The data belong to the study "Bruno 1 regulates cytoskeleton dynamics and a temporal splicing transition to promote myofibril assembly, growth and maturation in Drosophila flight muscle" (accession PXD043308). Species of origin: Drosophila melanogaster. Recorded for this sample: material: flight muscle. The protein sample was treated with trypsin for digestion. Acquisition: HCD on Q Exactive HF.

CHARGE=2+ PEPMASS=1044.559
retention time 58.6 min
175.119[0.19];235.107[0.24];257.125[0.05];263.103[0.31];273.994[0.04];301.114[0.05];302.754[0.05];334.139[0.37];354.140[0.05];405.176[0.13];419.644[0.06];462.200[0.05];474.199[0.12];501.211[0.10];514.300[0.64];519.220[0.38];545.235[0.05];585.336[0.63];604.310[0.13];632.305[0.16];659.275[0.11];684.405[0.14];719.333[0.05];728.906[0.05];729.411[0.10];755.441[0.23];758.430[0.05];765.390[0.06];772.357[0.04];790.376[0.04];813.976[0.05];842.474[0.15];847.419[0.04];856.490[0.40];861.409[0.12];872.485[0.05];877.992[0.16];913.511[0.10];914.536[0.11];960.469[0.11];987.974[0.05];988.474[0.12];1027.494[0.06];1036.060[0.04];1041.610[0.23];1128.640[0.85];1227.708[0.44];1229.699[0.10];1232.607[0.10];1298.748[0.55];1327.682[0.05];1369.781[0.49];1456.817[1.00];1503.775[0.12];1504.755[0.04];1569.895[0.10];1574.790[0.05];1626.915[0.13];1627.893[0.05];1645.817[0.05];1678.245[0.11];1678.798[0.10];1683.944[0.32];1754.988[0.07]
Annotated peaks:
175.12	y1 +R
514.30	y4 +PIE
585.34	y5 +A
684.41	y6 +V
755.44	y7 +A
856.49	y8 +T
1041.61	y9 +K[+57.0215]
1128.64	y10 +S
1227.71	y11 +V
1298.75	y12 +A
1369.78	y13 +A
1456.82	y14 +S
728.91	y14++
1569.90	y15 +I
1626.92	y16 +G
1683.94	y17 +G
842.47	y17++
1754.99	y18 +A
877.99	y18++
913.51	y19++ +A
263.10	b2 +DF
334.14	b3 +A
405.18	b4 +A
462.20	b5 +G
519.22	b6 +G
632.31	b7 +I
719.33	b8 +S
790.38	b9 +A
861.41	b10 +A
960.47	b11 +V
1503.78	b16
501.21	b6-H2O
772.36	b9-H2O
235.11	a2
604.31	a7
1036.06	precursor-NH3++
257.13	int. AAGG
Best candidate: DFAAGGISAAVSK[+57.0215]TAVAPIER [strong]
Mods: carbamidomethylation on K13 | Elemental formula: C91H150N26O30 | Matched intensity: 83% | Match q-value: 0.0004 | Protein's organism: Drosophila melanogaster | Measured neutral mass: 2087.103 Da